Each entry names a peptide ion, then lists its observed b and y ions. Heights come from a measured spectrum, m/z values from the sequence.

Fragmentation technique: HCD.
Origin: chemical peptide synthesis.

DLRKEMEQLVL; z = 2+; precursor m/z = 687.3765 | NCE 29
132.102   84 <y1>
229.118   130 <b2>
231.170   171 <y2>
321.682   10 <b5++>
344.254   12 <y3>
385.219   81 <b3>
387.202   15 <b6++>
451.724   70 <b7++>
472.313   11 <y4>
513.314   29 <b4>
515.753   274 <b8++>
572.295   999 <b9++>
573.321   22 <y9++>
621.829   809 <b10++>
629.863   93 <y10++>
642.357   80 <b5>
773.397   69 <b6>
902.440   114 <b7>
1030.499   141 <b8>
1143.583   141 <b9>
1242.651   16 <b10>

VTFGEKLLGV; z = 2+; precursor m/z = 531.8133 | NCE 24
118.086   57 <y1>
175.108   300 <y2>
201.123   567 <b2>
288.192   57 <y3>
348.192   12 <b3>
401.276   8 <y4>
405.213   17 <b4>
431.755   369 <y8++>
444.763   14 <b8++>
473.274   27 <b9++>
482.279   148 <y9++>
529.371   47 <y5>
534.256   22 <b5>
658.413   57 <y6>
662.351   18 <b6>
715.435   356 <y7>
775.435   109 <b7>
862.503   999 <y8>
888.519   310 <b8>
945.540   105 <b9>
963.551   176 <y9>

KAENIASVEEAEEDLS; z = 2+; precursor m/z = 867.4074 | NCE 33
106.050   19 <y1>
200.139   121 <b2>
219.134   362 <y2>
329.182   184 <b3>
334.161   33 <y3>
407.227   47 <b8++>
443.225   188 <b4>
463.203   35 <y4>
471.748   294 <b9++>
536.269   463 <b10++>
556.309   812 <b5>
571.788   152 <b11++>
627.346   757 <b6>
636.309   52 <b12++>
714.378   521 <b7>
813.446   999 <b8>
942.489   788 <b9>
1071.532   801 <b10>
1142.569   534 <b11>
1271.611   274 <b12>
1400.654   50 <b13>
1515.681   393 <b14>

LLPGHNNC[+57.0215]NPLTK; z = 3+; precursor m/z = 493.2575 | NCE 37
147.113   410 <y1>
227.175   460 <b2>
229.652   76 <y4++>
248.160   999 <y2>
361.245   125 <y3>
458.297   720 <y4>
549.261   496 <y9++>
572.340   128 <y5>
577.772   218 <y10++>
626.299   669 <y11++>
682.841   22 <y12++>
732.371   110 <y6>
846.414   209 <y7>
960.457   427 <y8>
1097.516   39 <y9>
1154.537   45 <y10>

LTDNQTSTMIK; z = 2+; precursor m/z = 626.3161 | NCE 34
147.113   999 <y1>
215.139   382 <b2>
260.197   366 <y2>
330.166   37 <b3>
391.237   335 <y3>
444.209   128 <b4>
492.285   323 <y4>
579.317   437 <y5>
680.365   791 <y6>
808.423   219 <y7>
922.466   383 <y8>
1037.493   898 <y9>
1138.541   372 <y10>

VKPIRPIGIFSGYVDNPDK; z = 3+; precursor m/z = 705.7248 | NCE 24
147.113   21 <y1>
228.171   142 <b2>
359.193   16 <y3>
473.235   22 <y4>
487.829   16 <b9++>
561.363   14 <b10++>
571.262   11 <y10++>
588.262   22 <y5>
604.879   22 <b11++>
633.390   12 <b12++>
687.331   23 <y6>
714.922   13 <b13++>
821.969   14 <b15++>
839.433   11 <y15++>
850.394   13 <y7>
907.416   40 <y8>
944.502   999 <y17++>
974.651   14 <b9>
994.448   24 <y9>
1121.719   12 <b10>
1141.516   17 <y10>